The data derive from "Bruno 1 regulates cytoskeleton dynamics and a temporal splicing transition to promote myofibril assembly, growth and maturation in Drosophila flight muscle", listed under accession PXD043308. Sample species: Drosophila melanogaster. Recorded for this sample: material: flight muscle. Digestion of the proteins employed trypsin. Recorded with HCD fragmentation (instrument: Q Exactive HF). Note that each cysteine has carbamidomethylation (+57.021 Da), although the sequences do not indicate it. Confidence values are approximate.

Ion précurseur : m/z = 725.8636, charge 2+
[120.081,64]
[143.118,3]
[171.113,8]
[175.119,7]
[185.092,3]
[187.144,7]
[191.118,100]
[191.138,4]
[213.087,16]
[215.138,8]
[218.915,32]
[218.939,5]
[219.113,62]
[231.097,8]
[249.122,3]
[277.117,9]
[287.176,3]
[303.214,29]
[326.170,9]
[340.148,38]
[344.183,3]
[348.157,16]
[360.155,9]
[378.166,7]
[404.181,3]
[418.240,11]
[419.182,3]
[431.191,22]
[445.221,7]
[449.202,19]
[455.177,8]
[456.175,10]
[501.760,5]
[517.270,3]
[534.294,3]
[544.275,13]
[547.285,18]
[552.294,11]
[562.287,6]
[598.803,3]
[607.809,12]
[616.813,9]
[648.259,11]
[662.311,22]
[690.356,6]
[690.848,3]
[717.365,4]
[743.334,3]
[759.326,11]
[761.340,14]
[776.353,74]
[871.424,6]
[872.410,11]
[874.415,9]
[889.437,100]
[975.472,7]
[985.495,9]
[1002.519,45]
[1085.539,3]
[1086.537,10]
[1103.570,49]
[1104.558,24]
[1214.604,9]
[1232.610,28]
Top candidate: AFETLLNDEDRK [confident, 99%]
Formula: C62H99N17O23
Precursor error: +1.8 ppm
Intensity explained: 80%
Bonds covered: 9 of 11
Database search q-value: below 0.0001
Protein: GH15296p (Scp1, Q8MSI2)
Residues: 145-156
Protein's organism: Drosophila melanogaster
Stretches of unproven order: A1-F2, R11-K12
Marked peaks: 191.118: a2, 889.437: y7, 776.353: y6, 120.081: imm F, 219.113: b2, 1103.570: y9, 1002.519: y8, 303.214: y2, 1232.610: y10, 431.191: b4-H2O, 662.311: y5, 449.202: b4, 547.285: y4, 213.087: int. ET-H2O, 348.157: b3, 544.275: b5-H2O, 607.809: y10-H2O(2+), 552.294: y9(2+), 418.240: y3, 872.410: y7-NH3, 759.326: y6-NH3, 1086.537: y9-NH3, 360.155: int. FET-H2O, 616.813: y10(2+), 1214.604: y10-H2O, 326.170: int. ETL-H2O, 277.117: int. FE, 985.495: y8-NH3, 215.138: int. TL, 231.097: int. ET, 378.166: int. FET, 187.144: int. TL-CO, 445.221: y7(2+), 871.424: y7-H2O, 562.287: b5, 501.760: y8(2+), 534.294: a5, 344.183: int. ETL, 249.122: int. FE-CO